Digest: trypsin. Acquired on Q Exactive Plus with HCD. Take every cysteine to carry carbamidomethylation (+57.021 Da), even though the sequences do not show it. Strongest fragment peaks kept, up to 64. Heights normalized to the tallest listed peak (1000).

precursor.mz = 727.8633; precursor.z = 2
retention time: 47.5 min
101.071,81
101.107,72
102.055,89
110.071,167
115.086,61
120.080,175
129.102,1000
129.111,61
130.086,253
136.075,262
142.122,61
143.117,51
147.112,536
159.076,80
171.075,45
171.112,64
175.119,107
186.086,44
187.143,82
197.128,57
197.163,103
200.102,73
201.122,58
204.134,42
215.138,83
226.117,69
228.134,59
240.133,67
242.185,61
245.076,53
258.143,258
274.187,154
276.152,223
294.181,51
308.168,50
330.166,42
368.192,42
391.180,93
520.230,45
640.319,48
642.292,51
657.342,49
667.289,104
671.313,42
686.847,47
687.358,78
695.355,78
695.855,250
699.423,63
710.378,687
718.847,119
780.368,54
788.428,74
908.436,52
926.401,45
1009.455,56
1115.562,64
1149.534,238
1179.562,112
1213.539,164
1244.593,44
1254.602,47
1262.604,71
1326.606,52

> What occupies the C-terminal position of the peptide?
K, that is, lysine.

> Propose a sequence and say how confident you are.
KIGM(ox)TQIFEDEK
Confidence: almost certain

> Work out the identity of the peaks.
immonium Q at 101.071, a1+ at 101.107, immonium E at 102.055, immonium F at 120.080, y1-H2O+ at 129.102, y1-NH3+ at 130.086, y1+ at 147.112, b2+ at 242.185, y2-H2O+ at 258.143, y2+ at 276.152, y3+ at 391.180, y4+ at 520.230, b6-H2O+ at 657.342, y5+ at 667.289, p-CH4SO++ at 695.855, p-H2O++ at 718.847, y6+ at 780.368, b7+ at 788.428, y7+ at 908.436, b10-CH4SO+ at 1115.562, y10-CH4SO+ at 1149.534, b10+ at 1179.562, y10+ at 1213.539, y11+ at 1326.606